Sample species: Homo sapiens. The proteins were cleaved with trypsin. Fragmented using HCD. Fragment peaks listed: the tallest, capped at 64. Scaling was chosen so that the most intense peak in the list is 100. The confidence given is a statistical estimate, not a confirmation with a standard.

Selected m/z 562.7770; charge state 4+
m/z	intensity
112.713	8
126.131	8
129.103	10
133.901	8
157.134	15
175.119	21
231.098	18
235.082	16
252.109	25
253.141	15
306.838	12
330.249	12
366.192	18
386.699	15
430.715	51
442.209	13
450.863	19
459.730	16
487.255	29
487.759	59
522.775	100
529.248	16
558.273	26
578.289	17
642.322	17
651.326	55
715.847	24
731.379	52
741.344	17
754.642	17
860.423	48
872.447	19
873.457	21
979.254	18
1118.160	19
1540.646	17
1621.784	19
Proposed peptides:
#1 KKEENSTEEQALEDQNAKR isolated at M+1 (prob. 0.90)
Mods: none | Calculated monoisotopic mass: 2246.0775 Da | Matched intensity: 63% | Source protein: Something about silencing protein 10 (UTP3, Q9NQZ2) | Protein positions: 391-409 | Organism: Homo sapiens | Order not shown by the fragments: E3-T7, E9-Q10, D14-K18
Fragment ions:
| m/z | ion |
|---|---|
| 522.78 | y9++ |
| 487.76 | y8++ iso1 |
| 651.33 | y11++ |
| 731.38 | y6+ |
| 430.72 | y7++ |
| 860.42 | y7+ |
| 487.26 | y8++ |
| 558.27 | parent-NH3++++ |
| 715.85 | y12++ |
| 175.12 | y1+ |
| 366.19 | y6++ |
| 231.10 | internal-TE |
| 642.32 | y11-H2O++ |
| 578.29 | y10-NH3++ |
| 529.25 | b9-H2O++ |
| 129.10 | b2++ |